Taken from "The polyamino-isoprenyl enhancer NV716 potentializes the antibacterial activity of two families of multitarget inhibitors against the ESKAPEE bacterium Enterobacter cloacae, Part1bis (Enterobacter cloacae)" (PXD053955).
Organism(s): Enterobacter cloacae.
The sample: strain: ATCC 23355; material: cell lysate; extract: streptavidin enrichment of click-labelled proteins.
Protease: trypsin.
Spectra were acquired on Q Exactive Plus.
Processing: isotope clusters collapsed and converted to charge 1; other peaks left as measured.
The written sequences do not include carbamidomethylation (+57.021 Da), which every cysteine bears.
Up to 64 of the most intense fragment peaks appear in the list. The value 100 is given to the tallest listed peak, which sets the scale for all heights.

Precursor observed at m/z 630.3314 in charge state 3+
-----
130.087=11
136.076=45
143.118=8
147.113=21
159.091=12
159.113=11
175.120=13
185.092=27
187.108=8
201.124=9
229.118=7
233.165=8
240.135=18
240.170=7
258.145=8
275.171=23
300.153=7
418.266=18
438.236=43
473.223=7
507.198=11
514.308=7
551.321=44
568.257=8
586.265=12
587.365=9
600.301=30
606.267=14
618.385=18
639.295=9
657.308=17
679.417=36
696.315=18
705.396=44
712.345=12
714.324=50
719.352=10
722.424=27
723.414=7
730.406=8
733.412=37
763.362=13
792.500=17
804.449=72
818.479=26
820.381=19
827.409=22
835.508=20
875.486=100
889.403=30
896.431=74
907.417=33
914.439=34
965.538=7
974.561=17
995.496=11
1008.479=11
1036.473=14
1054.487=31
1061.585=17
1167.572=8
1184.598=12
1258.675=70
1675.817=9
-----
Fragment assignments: no assignments
Proposed sequence: no confident match
Neutral mass: 1887.972 Da